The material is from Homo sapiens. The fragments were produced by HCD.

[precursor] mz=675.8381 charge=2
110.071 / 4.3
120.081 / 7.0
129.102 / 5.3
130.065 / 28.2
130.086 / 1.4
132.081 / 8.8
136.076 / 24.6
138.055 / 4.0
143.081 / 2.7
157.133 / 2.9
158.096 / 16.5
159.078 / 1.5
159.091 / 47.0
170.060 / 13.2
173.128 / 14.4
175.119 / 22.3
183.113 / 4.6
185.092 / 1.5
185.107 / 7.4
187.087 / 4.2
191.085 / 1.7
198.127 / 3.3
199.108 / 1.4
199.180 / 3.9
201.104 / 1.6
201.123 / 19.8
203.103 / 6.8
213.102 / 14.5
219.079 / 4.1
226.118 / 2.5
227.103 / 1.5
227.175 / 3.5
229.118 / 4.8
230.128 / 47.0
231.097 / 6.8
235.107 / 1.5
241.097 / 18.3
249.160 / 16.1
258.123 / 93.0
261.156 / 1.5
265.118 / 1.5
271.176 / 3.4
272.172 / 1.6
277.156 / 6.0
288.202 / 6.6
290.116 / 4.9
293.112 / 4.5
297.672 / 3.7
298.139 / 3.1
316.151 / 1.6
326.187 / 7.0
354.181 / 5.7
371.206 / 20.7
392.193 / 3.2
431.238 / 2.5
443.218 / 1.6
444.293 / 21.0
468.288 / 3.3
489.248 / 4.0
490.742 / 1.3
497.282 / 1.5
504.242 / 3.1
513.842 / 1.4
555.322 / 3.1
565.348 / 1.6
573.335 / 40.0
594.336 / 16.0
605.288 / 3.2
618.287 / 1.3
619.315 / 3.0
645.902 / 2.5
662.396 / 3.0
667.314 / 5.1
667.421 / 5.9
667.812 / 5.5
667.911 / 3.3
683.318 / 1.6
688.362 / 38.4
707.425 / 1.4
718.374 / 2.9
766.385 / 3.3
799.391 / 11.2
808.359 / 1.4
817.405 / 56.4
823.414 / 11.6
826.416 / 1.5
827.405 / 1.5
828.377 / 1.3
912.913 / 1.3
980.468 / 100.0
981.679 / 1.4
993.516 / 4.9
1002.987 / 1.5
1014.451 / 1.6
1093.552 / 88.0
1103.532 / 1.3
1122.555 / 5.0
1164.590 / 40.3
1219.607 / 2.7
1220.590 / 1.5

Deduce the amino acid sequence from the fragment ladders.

For the precursor at m/z 675.8381 in charge state 2+, the neutral mass is 1349.662 Da.

From a start of water plus a proton (19.018), the y ions read from the C-terminal end:
y1 175.119: +156.101 = R
y2 288.202: +113.083 = L/I
y ion 444.293: +156.091 = a mass that would fit R, or G + V
y ion 573.335: +129.042 = E
y ion 688.362: +115.027 = D
y ion 817.405: +129.043 = E
y ion 980.468: +163.063 = Y
y ion 1093.552: +113.084 = L/I
y ion 1164.590: +71.038 = A
From the final y ion to the full peptide (MH+): 186.08 = W

The b ladder begins at 1.007 (a proton) and is read from the N-terminus:
b2 258.123: +257.116 = a mass that would fit A + W, or E + Q
b3 371.206: +113.083 = L/I

Sequence with mass gaps: WALYEDE{156.091}LR. I and L are not distinguished.

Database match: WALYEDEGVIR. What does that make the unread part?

GV accounts for the 156.091 gap (calc. 156.090).
Calculated mass 1349.662 Da; observed 1349.662 Da.

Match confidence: confident
What each peak is: 980.47 y_8; 258.12 b_2; 1093.55 y_9; 817.41 y_7; 230.13 a_2; 159.09 imm W; 1164.59 y_10; 573.34 y_5; 688.36 y_6; 136.08 imm Y; 175.12 y_1; 444.29 y_4; 371.21 b_3; 249.16 internal LY-28; 799.39 y_7-18; 288.20 y_2; 277.16 internal LY; 293.11 internal YE; 271.18 y_2-17; 555.32 y_5-18; 265.12 internal YE-28; 490.74 y_8^2